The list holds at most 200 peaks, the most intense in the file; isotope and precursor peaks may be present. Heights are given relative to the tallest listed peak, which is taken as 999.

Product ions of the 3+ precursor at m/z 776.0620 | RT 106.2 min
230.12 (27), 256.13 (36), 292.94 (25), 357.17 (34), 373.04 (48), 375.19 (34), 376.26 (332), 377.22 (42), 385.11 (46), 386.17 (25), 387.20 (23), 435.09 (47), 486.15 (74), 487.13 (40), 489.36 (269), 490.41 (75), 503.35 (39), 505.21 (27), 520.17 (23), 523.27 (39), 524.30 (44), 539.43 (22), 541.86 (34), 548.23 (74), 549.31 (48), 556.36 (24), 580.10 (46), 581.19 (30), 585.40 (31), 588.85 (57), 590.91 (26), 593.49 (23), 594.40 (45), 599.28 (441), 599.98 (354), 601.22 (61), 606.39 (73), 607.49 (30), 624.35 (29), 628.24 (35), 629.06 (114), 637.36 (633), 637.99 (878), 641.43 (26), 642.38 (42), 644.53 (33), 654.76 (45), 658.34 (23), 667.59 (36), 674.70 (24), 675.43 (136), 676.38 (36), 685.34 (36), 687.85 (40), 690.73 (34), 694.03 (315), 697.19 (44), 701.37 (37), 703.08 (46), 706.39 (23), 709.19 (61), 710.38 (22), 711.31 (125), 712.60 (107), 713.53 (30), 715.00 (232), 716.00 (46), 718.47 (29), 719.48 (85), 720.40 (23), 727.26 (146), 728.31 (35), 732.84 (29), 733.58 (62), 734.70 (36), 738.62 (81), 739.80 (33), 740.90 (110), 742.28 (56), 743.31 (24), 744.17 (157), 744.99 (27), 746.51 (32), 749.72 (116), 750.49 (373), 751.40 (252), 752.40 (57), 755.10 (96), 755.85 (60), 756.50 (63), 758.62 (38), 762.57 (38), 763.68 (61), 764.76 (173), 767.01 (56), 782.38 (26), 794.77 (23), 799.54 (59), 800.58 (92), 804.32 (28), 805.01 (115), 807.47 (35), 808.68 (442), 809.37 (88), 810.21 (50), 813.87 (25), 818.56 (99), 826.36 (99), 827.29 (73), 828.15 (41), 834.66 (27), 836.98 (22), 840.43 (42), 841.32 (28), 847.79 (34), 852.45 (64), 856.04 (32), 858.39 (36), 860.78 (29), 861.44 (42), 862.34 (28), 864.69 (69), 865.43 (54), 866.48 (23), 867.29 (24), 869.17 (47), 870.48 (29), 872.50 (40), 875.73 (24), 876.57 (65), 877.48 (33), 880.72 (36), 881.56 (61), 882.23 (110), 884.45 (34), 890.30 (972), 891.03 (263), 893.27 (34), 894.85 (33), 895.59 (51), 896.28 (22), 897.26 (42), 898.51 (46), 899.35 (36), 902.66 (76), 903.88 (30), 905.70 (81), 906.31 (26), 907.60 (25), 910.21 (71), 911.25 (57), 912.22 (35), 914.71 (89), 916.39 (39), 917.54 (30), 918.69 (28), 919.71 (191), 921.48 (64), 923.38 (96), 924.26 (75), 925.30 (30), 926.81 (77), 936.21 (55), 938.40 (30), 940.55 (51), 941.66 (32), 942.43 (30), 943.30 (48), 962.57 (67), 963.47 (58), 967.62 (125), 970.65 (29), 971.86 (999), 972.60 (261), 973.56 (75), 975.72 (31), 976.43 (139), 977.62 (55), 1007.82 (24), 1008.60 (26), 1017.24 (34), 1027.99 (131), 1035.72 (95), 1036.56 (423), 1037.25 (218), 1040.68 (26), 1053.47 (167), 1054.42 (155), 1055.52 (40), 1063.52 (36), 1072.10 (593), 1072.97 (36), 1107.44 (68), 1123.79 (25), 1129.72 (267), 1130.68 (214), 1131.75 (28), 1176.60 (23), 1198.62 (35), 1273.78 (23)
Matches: {"IAAEYYDNLPHYNSWIK[+229.1629]": "99%"}
Calculated mass: 2325.1633 Da; Mass error: +0.4 ppm; Share of listed intensity explained: 31%; Source protein: Sphingolipid delta(4)-desaturase DES1 (DEGS1, O15121); Taxon: Homo sapiens; Neutral mass: 2325.164 Da
Ion assignments:
376.26: y1
489.36: y2
675.43: y3
876.57: y5
1176.60: y7
637.36: y8++
694.03: y9++
808.68: y11++
890.30: y12++
971.86: y13++
715.00: y15+++
738.62: y16+++
256.13: b3
385.11: b4
548.23: b5
711.31: b6
1053.47: b9
919.71: b15++
976.43: b16++
826.36: b7 or b14++
377.22: y1 isotope
490.41: y2 isotope
676.38: y3 isotope
877.48: y5 isotope

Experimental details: The sample derives from Homo sapiens. Sample conditions: strain: SH-SY5Y; material: cell lysate; extract: streptavidin enrichment of probe-labelled proteins. enzyme=trypsin. The spectra come from Orbitrap Fusion Lumos, and fragmentation was by CID. Low-resolution MS/MS; allow 0.5 m/z on fragment masses.